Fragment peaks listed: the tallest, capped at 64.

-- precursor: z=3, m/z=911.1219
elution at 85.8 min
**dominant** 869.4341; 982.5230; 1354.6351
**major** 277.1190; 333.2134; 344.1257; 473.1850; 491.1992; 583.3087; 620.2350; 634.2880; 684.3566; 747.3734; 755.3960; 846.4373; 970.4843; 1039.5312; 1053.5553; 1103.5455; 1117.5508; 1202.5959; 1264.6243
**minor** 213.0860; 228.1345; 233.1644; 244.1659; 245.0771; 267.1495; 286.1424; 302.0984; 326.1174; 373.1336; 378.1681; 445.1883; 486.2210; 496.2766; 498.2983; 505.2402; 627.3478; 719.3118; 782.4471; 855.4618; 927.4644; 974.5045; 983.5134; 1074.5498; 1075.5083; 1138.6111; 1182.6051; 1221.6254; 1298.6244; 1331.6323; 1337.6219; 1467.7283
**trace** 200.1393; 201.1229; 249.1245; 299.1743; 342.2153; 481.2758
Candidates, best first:
1. LGK(carb)GVEDLDFFIGDEALNATSYSVK	85%
Modified residues: carbamylation on K3; Theoretical neutral mass: 2730.3388 Da; Mass error: +1.8 ppm; Matched intensity: 53%; From protein: Actin-related protein 3 (DPMN_061012, A0A9D4C722); Taxon: Dreissena polymorpha; Order taken from the database: L1-K3, G4-V5, D7-L8, G13-D14, S23-K25
Marked peaks:
869.4341  y8
1354.6351  y13
982.5230  y9
970.4843  b9
755.3960  y7
1117.5508  b10
473.1850  int EDLD
684.3566  y6
583.3087  y5
333.2134  y3
1264.6243  b11
1053.5553  y10
228.1345  int LN
496.2766  y4
302.0984  int GDE
1337.6219  y13-NH3
245.0771  int ED
373.1336  int GDEA
498.2983  b5
286.1424  int GVE
1182.6051  y11
1467.7283  y14
627.3478  b6
855.4618  b8
481.2758  b5-NH3
299.1743  int ALN
200.1393  int LN-CO
342.2153  b3

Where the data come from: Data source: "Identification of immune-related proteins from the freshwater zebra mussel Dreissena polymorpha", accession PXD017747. Sample from Dreissena polymorpha. The protease here was trypsin. The measurements were made on Q Exactive HF.